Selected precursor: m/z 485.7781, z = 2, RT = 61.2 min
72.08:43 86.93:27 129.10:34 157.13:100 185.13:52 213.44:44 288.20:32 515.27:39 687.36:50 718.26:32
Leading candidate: ALVTAPGWR [0.90]
Chemical formula: C45H71N13O11
Calculated monoisotopic mass: 969.5396 Da
Precursor error: +2.1 ppm
Share of listed intensity explained: 63%
Cleavages seen: 3 of 8
Residues whose order the peaks leave open: A1-L2, T4-A5, P6-R9
Assigned peaks: 72.08 = immonium V, 157.13 = a2+, 185.13 = b2+, 515.27 = y4+, 687.36 = y6+

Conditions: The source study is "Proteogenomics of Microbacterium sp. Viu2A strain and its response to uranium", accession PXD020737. The sample comes from Microbacterium sp. Proteins were cut into peptides with trypsin. Spectrometer: Q Exactive HF.